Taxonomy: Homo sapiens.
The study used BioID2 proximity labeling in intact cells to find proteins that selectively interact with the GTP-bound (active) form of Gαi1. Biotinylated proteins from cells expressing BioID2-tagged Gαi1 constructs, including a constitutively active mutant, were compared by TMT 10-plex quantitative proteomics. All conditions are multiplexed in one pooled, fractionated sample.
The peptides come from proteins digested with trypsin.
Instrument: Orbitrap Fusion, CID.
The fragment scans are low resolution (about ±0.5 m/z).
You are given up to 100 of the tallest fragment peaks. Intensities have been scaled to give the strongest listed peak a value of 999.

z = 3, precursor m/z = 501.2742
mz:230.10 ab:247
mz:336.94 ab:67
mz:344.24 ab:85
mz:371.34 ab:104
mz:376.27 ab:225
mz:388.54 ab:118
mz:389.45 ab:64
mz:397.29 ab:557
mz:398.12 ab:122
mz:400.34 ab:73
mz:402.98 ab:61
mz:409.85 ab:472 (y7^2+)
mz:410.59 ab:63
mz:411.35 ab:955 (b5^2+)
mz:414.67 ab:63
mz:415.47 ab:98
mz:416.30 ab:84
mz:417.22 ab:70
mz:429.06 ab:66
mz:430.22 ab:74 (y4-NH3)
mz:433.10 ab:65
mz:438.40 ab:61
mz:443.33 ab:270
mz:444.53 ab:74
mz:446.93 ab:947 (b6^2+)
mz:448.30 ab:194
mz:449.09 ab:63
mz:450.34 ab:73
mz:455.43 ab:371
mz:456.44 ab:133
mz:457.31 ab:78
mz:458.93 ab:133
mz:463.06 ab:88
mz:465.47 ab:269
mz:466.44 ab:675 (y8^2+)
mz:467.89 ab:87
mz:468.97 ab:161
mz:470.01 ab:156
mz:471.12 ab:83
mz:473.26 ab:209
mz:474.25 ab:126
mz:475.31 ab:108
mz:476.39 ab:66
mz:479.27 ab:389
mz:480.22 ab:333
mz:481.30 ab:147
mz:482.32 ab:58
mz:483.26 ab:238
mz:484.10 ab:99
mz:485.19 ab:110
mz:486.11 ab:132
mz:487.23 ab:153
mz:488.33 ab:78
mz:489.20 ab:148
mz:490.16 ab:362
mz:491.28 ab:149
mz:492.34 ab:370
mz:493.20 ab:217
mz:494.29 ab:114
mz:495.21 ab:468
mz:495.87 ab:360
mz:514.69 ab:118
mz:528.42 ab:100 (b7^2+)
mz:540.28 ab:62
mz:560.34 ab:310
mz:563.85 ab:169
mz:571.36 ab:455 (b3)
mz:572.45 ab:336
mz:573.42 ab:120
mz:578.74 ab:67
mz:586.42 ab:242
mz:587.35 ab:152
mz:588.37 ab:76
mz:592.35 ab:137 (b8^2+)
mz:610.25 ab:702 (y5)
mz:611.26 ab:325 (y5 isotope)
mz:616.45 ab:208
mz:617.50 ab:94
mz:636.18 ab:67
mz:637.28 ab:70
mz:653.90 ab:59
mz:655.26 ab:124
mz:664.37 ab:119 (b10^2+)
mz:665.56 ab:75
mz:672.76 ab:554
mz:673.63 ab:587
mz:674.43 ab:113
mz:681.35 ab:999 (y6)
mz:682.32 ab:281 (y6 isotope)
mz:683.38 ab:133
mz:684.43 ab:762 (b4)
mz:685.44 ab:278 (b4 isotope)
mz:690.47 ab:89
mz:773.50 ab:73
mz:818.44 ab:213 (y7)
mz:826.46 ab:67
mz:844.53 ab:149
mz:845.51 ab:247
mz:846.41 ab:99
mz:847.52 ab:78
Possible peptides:
1. [TMT6plex]-VQNLHAYQSGR | very strong, 99%
Molecular formula: C62[13C]4H105N20[15N]O19
Monoisotopic mass: 1500.8000 Da
Explained intensity: 36%
Bond coverage: 7 of 10
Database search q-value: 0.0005
Species: Homo sapiens
Order not fixed by the main ion series: V1-N3, S9-G10